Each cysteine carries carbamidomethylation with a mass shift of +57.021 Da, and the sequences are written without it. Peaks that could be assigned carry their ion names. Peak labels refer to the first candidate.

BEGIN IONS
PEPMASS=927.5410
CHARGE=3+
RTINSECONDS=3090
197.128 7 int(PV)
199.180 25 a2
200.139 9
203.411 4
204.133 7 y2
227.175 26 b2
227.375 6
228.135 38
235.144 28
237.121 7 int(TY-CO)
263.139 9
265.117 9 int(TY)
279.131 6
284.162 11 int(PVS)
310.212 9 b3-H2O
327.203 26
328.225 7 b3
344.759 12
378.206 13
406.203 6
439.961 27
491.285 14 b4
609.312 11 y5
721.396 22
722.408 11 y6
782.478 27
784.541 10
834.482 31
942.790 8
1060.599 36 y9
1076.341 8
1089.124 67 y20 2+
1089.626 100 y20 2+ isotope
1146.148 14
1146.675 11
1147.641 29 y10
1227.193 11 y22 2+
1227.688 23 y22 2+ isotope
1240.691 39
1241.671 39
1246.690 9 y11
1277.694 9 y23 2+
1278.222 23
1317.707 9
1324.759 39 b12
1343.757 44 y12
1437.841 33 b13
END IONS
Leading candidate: LLTYLPGRPIAELPVSPQLLYEIGK 0.99
Intensity explained: 56%
Bond coverage: 12 of 24
Protein match: Hydroxylysine kinase (HYKK, A2RU49)
Location: 125-149
Protein's organism: Homo sapiens

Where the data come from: Sample organism: Homo sapiens. Fragmentation technique: HCD.